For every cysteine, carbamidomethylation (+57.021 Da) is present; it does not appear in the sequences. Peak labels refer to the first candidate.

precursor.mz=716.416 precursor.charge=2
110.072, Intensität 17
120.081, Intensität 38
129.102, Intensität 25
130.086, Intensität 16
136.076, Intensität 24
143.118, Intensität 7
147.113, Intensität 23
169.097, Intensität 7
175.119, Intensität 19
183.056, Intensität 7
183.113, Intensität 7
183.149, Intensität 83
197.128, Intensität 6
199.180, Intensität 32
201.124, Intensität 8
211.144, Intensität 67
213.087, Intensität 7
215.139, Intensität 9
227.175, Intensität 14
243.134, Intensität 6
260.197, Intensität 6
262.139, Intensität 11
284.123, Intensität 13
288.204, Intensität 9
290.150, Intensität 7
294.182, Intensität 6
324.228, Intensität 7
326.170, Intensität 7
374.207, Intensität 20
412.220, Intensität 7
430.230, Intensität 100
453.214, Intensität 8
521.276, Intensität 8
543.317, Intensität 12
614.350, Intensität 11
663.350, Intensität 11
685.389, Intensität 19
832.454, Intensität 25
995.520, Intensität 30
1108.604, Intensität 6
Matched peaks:
  120.08 imm F
  129.10 y1-H2O+
  130.09 y1-NH3+
  136.08 imm Y
  147.11 y1+
  169.10 internal PA
  183.15 internal LP-CO
  199.18 a2+
  211.14 internal LP
  227.18 b2+
  262.14 y2+
  284.12 internal PAD
  290.15 internal FAA
  324.23 b3+
  374.21 internal PLY
  412.22 y4-H2O+
  430.23 y4+
  453.21 internal YFAA
  521.28 internal PLYF
  543.32 y5+
  614.35 y6+
  663.35 internal PLYFAA
  685.39 y7+
  832.45 y8+
  995.52 y9+
  1108.60 y10+
Likeliest peptide: LLPLYFAALPADK
Conf.: firm, 99%
Matched intensity: 84%; Source protein: Tripeptidyl-peptidase 2 (LOC118270623, A0A9R0DX03); Residues: 1028-1040; Cleavage: one end was not made by the enzyme; Stretches of unproven order: P10-A11

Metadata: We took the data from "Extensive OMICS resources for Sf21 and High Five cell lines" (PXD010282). The study covers Spodoptera frugiperda and Trichoplusia ni. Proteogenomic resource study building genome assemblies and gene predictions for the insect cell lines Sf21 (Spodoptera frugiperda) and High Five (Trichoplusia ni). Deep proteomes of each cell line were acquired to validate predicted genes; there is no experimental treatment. Conditions of this sample: strain: Sf21; material: cells; extract: tryptic peptides, high pH reversed-phase prefractionated; method: MaxQuant Andromeda peak list, HCD FTMS. Protease for the digest: trypsin. Processing: isotope clusters collapsed and converted to charge 1; other peaks left as measured.